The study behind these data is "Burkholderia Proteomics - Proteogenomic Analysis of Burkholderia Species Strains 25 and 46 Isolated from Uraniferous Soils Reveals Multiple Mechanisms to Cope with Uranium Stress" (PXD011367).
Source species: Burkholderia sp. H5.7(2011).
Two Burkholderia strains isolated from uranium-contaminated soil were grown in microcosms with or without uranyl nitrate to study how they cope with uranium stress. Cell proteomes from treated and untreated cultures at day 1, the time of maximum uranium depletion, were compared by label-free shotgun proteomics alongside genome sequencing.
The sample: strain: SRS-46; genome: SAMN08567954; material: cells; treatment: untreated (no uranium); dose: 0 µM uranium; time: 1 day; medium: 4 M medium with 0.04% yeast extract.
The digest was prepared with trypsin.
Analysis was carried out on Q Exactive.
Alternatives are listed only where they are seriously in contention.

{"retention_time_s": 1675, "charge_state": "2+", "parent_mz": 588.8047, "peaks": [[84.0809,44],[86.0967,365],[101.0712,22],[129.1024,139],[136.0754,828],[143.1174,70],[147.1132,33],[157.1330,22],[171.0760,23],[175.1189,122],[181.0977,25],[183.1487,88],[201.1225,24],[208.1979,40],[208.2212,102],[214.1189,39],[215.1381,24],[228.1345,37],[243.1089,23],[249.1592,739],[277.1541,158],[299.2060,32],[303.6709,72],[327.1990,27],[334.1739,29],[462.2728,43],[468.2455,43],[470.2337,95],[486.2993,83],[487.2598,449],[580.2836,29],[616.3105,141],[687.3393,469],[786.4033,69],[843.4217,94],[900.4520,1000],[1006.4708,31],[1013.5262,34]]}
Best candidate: YLGGVAEPSQR (secure)
Mods: none
Formula: C51H81N15O17
Error: +1.2 ppm
Bonds covered: 8 of 10
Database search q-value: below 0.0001
Precursor neutral mass: 1175.595 Da
Stretches of unproven order: P8-Q10
Interpreted peaks:
m/z 86.0967: L/I immonium
m/z 101.0712: Q immonium
m/z 136.0754: Y immonium
m/z 175.1189: y1
m/z 214.1189: GGV internal
m/z 228.1345: LGG internal
m/z 249.1592: a2
m/z 277.1541: b2
m/z 327.1990: LGGV internal
m/z 334.1739: b3
m/z 470.2337: y4-NH3
m/z 487.2598: y4
m/z 580.2836: precursor-NH3^2
m/z 616.3105: y5
m/z 687.3393: y6
m/z 786.4033: y7
m/z 843.4217: y8
m/z 900.4520: y9
m/z 1013.5262: y10